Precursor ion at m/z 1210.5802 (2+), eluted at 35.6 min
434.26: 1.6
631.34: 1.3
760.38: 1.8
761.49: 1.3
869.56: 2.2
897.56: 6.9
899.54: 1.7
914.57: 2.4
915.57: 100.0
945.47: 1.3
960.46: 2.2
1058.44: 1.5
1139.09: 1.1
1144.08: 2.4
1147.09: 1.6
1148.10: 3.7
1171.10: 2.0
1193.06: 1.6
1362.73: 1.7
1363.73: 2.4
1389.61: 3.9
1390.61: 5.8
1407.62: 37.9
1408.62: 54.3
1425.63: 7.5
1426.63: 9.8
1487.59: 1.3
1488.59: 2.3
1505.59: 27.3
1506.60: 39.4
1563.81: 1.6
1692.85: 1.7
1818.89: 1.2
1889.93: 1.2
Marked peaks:
434.26	b1
631.34	b4-H3PO4
760.38	b5-H3PO4
761.49	y4
915.57	y6
960.46	b7-H3PO4
1058.44	b7
1362.73	y11
1363.73	y11 M+1
1407.62	b12-H3PO4
1408.62	b12-H3PO4 M+1
1487.59	b12-H2O
1505.59	b12
1506.60	b12 M+1
Best candidate: [TMTpro]-EAGS[Phospho]EAESSSADPGPGRK[TMTpro], probability 90%
Formula: C84[13C]14H161N24[15N]4O40P
Mass error: -2.3 ppm
Share of listed intensity explained: 82%
Protein: Ribosomal RNA processing protein 1 homolog A (Rrp1, P56183)
Position in protein: 431-448
Taxon: Mus musculus
Neutral mass: 2419.146 Da

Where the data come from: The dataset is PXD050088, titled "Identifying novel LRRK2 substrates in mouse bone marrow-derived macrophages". Origin (species): Mus musculus. Recorded for this sample: material: bone marrow-derived macrophages. For digestion, trypsin was used. How were the spectra acquired? On Orbitrap Eclipse, using CID.